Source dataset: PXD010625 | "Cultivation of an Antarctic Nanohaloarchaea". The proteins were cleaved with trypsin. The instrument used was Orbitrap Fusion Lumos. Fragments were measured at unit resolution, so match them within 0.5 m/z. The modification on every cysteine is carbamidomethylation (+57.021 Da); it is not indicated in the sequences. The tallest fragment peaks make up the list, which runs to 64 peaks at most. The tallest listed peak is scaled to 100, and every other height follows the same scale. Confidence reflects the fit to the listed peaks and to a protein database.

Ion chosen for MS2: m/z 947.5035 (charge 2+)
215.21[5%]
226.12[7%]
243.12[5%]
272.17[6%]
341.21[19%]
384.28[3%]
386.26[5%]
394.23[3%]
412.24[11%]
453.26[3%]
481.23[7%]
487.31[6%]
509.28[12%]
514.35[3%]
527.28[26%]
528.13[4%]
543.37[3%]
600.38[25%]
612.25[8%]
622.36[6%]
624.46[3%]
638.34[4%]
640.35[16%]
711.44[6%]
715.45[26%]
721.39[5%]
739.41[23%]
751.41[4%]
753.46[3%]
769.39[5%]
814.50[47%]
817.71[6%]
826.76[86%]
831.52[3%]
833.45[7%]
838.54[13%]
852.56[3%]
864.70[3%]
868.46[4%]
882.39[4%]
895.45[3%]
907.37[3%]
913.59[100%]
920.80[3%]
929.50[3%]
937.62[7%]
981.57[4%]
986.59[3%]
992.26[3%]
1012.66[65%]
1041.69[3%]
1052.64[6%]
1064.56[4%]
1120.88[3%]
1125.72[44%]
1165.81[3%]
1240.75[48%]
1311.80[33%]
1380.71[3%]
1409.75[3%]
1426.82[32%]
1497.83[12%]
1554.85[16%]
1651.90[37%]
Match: IEPGADADLVVVDLTNPR
Estimated probability: 0.99
Competing matches: none
Mods: none; Chemical formula: C82H136N22O29; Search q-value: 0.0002; Neutral mass: 1892.992 Da; Residues the ladder does not order: I1-E2, P17-R18
Fragment ions: a2 215.21; b2-NH3 226.12; b2 243.12; y2 272.17; y3 386.26; y4 487.31; y5 600.38; y6 715.45; b8-H2O 751.41; b8 769.39; y7 814.50; y16 2+ 826.76; b9 882.39; y8 913.59; b10 981.57; y9 1012.66; a11 1052.64; y10 1125.72; y11 1240.75; y12 1311.80; y13-NH3 1409.75; y13 1426.82; y14 1497.83; y15 1554.85; y16 1651.90